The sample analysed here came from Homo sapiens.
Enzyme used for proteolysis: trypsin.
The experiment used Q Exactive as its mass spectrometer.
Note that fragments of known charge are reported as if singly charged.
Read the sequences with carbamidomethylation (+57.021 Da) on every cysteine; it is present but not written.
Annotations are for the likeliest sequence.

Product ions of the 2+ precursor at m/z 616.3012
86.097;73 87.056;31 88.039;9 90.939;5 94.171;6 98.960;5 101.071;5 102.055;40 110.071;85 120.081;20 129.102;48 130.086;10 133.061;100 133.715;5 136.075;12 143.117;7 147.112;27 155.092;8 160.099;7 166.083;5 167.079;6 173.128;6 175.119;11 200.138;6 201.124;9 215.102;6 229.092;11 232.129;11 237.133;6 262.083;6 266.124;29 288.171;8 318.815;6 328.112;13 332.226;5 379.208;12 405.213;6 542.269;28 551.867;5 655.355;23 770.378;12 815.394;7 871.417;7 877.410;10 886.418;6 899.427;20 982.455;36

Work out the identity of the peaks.
86.097 (immonium L/I), 87.056 (immonium N), 88.039 (immonium D), 101.071 (immonium Q), 102.055 (immonium E), 110.071 (immonium H), 133.061 (y1), 136.075 (immonium Y), 173.128 (int TV-CO), 201.124 (int TV), 215.102 (y2-NH3), 232.129 (y2), 266.124 (b2), 379.208 (b3), 405.213 (int QLY), 542.269 (b4), 655.355 (b5), 770.378 (b6), 899.427 (b7), 982.455 (b8-H2O)

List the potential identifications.
HQLYIDETVN (0.99)

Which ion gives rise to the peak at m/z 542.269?
For m/z 542.269, the assignment is b4: the first 4 residues (HQLY), charge 1+.

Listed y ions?
y1 and y2.

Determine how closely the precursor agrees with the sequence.
The m/z calculates to 616.3013, so the error is -0.2 ppm.

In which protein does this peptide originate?
Fibrinogen beta chain (FGB, P02675), residues 179 to 188.